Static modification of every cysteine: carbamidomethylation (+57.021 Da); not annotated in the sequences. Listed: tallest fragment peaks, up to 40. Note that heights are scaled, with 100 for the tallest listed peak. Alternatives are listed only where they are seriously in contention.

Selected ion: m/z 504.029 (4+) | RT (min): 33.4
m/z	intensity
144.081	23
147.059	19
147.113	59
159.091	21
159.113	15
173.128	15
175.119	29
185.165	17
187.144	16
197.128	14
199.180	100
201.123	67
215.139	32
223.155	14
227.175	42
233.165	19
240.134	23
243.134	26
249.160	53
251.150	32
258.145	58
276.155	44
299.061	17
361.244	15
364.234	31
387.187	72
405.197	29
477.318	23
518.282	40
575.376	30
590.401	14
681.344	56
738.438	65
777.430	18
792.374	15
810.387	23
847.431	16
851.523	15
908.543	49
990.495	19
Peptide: IILHLKEDQLEYLEEK (high)
Modifications: none | Observed mass: 2012.087 Da
Peak annotations:
147.113: y1
199.180: a2
215.139: internal LE-CO
223.155: internal LH-CO
227.175: b2
243.134: internal LE
251.150: internal LH
258.145: y2-H2O
276.155: y2
364.234: internal ILH
387.187: y3-H2O
405.197: y3
477.318: b4
518.282: y4
590.401: b5
681.344: y5
792.374: y6-H2O
810.387: y6

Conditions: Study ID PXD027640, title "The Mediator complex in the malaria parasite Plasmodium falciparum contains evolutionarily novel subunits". Biological source: Plasmodium falciparum 3D7. The study asks whether Plasmodium falciparum has a Mediator complex. It identifies interaction partners of the conserved Mediator subunit PfMed31 by co-immunoprecipitation of HA-tagged PfMed31 from parasites, followed by mass spectrometry. Only one pull-down run is deposited. The sample: strain: 3D7; genotype: PfMed31 HA-tagged; treatment: bait: PfMed31-HA. Digest: trypsin. The peptides were measured on Q Exactive.